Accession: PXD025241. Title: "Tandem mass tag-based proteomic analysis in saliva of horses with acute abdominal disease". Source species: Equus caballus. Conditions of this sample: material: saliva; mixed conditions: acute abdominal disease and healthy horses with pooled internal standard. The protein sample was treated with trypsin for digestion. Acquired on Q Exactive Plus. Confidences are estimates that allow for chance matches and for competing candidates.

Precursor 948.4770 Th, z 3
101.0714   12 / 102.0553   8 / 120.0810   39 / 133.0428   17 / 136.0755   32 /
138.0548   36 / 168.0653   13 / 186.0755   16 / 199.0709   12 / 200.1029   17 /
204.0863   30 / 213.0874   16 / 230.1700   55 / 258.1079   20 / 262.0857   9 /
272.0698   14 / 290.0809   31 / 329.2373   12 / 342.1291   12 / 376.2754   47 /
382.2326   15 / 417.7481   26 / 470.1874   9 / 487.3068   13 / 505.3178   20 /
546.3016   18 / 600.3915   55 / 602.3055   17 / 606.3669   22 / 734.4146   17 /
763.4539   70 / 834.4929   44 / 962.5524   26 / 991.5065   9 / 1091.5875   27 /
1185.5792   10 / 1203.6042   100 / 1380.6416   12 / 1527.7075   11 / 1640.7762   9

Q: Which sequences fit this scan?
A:
#1 (tmt)-VTGLYAQEC(cam)EFIPDEQQTEK(tmt) - secure

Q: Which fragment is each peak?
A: {"immonium Q": 101.0714, "immonium E": 102.0553, "immonium F": 120.0810, "immonium C(cam)": 133.0428, "immonium Y": 136.0755, "internal-AQ": 200.1029, "internal-PD": 213.0874, "tag ion": 230.1700, "internal-QE": 258.1079, "internal-EC(cam)-CO": 262.0857, "internal-EC(cam)-H2O": 272.0698, "internal-EC(cam)": 290.0809, "b1": 329.2373, "internal-PDE": 342.1291, "y1": 376.2754, "internal-PDEQ": 470.1874, "b3": 487.3068, "y2": 505.3178, "b4": 600.3915, "y8(2+)": 602.3055, "y3": 606.3669, "y4": 734.4146, "b5": 763.4539, "b6": 834.4929, "b7": 962.5524, "b8": 1091.5875, "y8-H2O": 1185.5792, "y8": 1203.6042}

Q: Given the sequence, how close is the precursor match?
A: -0.3 ppm, based on a calculated m/z of 948.4773.

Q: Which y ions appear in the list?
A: y1, y2, y3, y4 and y8.